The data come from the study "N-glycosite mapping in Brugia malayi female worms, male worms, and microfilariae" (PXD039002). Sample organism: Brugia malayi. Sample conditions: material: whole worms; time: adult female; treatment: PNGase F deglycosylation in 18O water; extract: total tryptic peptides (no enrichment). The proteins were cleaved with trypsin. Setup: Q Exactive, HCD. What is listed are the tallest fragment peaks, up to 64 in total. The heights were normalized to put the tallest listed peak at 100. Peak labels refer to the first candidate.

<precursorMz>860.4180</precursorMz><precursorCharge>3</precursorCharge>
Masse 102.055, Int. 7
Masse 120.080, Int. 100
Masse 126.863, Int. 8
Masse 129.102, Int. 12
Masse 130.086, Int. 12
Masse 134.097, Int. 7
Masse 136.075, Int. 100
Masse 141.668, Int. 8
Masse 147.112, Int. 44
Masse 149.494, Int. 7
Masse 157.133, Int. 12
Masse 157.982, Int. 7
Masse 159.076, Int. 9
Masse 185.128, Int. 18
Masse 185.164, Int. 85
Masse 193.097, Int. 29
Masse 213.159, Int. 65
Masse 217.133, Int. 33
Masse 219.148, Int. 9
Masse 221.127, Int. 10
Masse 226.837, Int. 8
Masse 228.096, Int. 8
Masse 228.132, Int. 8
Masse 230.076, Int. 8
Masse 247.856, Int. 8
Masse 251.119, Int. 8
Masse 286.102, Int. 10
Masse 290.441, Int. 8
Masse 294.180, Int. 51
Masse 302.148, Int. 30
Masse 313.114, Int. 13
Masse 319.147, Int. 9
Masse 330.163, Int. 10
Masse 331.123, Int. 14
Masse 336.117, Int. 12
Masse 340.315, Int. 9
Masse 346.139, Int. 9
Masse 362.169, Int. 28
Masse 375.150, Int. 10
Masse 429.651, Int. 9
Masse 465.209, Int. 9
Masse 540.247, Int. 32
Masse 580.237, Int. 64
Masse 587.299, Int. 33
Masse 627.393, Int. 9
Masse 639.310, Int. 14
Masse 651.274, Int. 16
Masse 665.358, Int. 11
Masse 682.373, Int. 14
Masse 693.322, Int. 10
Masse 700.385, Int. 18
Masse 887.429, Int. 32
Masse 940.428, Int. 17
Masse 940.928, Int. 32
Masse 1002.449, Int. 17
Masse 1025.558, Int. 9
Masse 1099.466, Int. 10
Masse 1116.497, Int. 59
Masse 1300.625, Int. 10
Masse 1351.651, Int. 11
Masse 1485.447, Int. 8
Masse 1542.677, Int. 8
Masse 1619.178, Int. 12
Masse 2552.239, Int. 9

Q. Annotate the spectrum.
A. 102.06 imm(E), 120.08 imm(F), 129.10 y1-H2O, 130.09 y1-NH3, 136.08 imm(Y), 147.11 y1, 157.13 internal-LA-CO, 159.08 internal-AS, 185.13 internal-LA, 185.16 a2, 213.16 b2, 228.13 internal-LN, 230.08 internal-ND, 294.18 y2, 302.15 internal-PFG, 313.11 internal-NDT-H2O, 330.16 internal-SEL, 331.12 internal-NDT, 336.12 internal-GYD, 346.14 internal-VDM, 362.17 internal-FVD, 375.15 internal-ASSE, 465.21 internal-PFGY, 540.25 y4, 580.24 internal-PFGYD, 587.30 b6, 639.31 y5, 651.27 internal-PFGYDA, 682.37 b7-H2O, 700.39 b7, 887.43 y7, 940.43 y16^2+, 940.93 y16^2+ 13C, 1002.45 y8, 1099.47 y9-NH3, 1116.50 y9, 1300.63 y11

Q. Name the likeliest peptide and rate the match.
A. VLASSELPFGYDALNDTFVDMFK
Confidence: near certain

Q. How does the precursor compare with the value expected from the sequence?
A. Error +0.8 ppm vs. calculated m/z 860.4173.

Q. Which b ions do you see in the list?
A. b2, b6 and b7.